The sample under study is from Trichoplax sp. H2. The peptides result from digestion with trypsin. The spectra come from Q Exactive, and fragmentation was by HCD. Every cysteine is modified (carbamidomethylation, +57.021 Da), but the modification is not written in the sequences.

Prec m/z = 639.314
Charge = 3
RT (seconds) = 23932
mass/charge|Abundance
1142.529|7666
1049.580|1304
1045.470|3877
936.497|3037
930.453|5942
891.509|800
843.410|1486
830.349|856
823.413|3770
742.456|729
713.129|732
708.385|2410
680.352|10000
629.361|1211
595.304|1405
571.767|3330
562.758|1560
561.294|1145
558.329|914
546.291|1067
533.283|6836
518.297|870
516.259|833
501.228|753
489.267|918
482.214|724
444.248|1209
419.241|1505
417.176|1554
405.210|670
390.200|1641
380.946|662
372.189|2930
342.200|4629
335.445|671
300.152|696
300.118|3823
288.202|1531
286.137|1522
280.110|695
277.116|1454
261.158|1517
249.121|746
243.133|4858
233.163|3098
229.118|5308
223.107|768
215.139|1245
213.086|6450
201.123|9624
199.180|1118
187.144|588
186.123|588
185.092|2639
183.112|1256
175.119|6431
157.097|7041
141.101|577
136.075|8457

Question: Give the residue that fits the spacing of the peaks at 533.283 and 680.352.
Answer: The gap is 147.069, which matches phenylalanine (F), residue mass 147.068.

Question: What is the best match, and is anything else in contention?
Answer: {"GVEFLEVPDSYFNMLR": "high, 99%"}

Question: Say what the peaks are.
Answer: 175.119 (y1), 288.202 (y2), 419.241 (y3), 533.283 (y4), 680.352 (y5), 843.410 (y6), 930.453 (y7), 1045.470 (y8), 1142.529 (y9), 571.767 (y9^2), 157.097 (b2), 286.137 (b3), 546.291 (b5), 516.259 (y4-17), 562.758 (y9-18^2), 518.297 (a5), 185.092 (PD-28 internal), 201.123 (VE-28 internal), 213.086 (PD internal), 215.139 (LE-28 internal), 229.118 (VE internal), 233.163 (FL-28 internal), 243.133 (LE internal), 249.121 (EF-28 internal), 261.158 (FL internal), 277.116 (EF internal), 300.118 (PDS internal), 342.200 (LEV internal), 372.189 (EFL-18 internal), 390.200 (EFL internal), 489.267 (VEFL internal), 136.075 (Y immonium)